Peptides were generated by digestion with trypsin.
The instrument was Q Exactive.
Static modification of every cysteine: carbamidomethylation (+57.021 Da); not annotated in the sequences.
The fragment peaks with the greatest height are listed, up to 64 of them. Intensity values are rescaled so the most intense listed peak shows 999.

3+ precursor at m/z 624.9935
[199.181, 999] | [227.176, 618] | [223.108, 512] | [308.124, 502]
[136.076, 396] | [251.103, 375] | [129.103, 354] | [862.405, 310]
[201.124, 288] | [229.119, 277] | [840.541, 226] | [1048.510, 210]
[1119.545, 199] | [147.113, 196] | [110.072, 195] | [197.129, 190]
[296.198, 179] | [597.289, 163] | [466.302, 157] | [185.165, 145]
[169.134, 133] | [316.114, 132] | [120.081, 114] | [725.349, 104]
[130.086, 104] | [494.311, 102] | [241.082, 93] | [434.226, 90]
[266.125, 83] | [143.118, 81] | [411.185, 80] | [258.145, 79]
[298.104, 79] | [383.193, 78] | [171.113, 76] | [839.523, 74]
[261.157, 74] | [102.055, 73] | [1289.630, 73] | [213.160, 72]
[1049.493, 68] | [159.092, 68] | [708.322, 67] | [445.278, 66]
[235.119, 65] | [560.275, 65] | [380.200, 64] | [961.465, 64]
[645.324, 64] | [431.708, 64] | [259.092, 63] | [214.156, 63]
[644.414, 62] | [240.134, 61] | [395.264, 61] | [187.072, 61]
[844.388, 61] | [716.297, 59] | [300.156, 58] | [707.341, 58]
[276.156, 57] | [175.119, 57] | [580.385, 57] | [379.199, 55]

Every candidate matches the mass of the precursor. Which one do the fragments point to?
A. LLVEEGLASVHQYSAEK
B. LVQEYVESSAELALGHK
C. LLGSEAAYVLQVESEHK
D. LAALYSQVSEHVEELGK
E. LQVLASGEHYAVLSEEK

(A)
Ion matches (b and y): 13 for A, 2 for B, 2 for C, 1 for D and 2 for E.

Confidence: near certain
Marked peaks:
y1	147.113
y2	276.156
y4	434.226
y5	597.289
y6	725.349
y7	862.405
y7^2	431.708
y8	961.465
y9	1048.510
y10	1119.545
y10^2	560.275
y12^2	645.324
b2	227.176
y1-H2O	129.103
y1-NH3	130.086
y2-H2O	258.145
y6-H2O	707.341
y6-NH3	708.322
y7-H2O	844.388
a2	199.181
int. GL-CO	143.118
int. GL	171.113
int. LV-CO	185.165
int. EG	187.072
int. VE-CO	201.124
int. LV	213.160
int. YS-CO	223.108
int. VE	229.119
int. EE-H2O	241.082
int. YS	251.103
int. EE	259.092
int. HQ	266.125
int. EEG-H2O	298.104
int. EGL	300.156
int. EEG	316.114
immonium E	102.055
immonium H	110.072
immonium Y	136.076